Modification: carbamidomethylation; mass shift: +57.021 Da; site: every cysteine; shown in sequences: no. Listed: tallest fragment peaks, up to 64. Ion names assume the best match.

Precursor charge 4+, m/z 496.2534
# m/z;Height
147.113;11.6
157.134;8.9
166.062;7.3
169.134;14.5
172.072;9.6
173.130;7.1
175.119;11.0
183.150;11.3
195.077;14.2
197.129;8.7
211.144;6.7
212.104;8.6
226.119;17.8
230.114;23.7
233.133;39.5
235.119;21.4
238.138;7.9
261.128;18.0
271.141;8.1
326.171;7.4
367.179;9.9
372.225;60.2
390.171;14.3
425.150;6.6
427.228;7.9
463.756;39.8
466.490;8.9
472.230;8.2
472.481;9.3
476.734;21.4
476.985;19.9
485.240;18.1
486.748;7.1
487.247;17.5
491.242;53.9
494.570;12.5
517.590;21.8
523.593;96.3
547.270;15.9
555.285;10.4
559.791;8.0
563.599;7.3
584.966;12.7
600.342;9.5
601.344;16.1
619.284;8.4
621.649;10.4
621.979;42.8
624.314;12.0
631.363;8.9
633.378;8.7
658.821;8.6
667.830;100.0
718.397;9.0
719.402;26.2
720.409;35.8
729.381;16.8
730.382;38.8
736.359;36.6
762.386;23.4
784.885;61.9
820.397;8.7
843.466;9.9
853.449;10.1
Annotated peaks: 175.12 = y1; 212.10 = b2-H2O; 230.11 = b2; 326.17 = b3-NH3; 487.25 = y8-NH3++; 491.24 = y12+++; 523.59 = y13+++; 547.27 = y14+++; 559.79 = y9++; 584.97 = y15+++; 624.31 = y10++; 658.82 = y11-H2O++; 667.83 = y11++; 736.36 = y12++; 784.89 = y13++; 820.40 = y14++
Candidates:
1. TQLAPHSEQMRESLAQR	0.99
PTMs: none
Calculated mass: 1980.9800 Da
Explained intensity: 39%
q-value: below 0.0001
Species: Mus musculus
Order taken from the database: T1-Q2, Q9-Q16

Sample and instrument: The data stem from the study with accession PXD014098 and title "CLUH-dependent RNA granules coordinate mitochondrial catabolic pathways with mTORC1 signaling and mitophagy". Derived from Mus musculus. The protein sample was treated with trypsin for digestion. Instrument: Q Exactive; fragmentation: HCD.